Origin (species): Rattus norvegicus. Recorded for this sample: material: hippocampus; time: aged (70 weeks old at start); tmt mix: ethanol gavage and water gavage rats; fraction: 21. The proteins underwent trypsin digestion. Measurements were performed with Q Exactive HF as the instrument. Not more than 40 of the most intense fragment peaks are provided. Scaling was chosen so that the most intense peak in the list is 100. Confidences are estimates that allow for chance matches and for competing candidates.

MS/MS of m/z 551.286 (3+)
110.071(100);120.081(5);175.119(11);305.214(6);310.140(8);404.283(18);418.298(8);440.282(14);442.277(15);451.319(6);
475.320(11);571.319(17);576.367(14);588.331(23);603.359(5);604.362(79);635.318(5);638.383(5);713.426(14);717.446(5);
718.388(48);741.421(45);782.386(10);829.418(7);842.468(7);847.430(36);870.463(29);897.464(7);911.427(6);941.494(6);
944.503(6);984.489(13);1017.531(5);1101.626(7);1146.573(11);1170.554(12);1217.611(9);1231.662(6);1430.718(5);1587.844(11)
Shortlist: {"[TMTpro]-LGEHEFEALM[Oxidation]R": "high, 99%"}
Intensity explained: 79%; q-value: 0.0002; From protein: Beta-adducin (Add2, Q05764); Residues: 360-370; Protein's organism: Rattus norvegicus
Labelled peaks: y1 = 175.119, y5 = 635.318, y6 = 782.386, y7 = 911.427, b1 = 418.298, b2 = 475.320, b3 = 604.362, b4 = 741.421, b5 = 870.463, b6 = 1017.531, b7 = 1146.573, b8 = 1217.611, y4-CH4SO = 442.277, y5-CH4SO = 571.319, y6-CH4SO = 718.388, y7-CH4SO = 847.430, y8-CH4SO = 984.489, y10-CH4SO = 1170.554, a3 = 576.367, a4 = 713.426, a5 = 842.468, H immonium = 110.071, F immonium = 120.081, intact tag = 305.214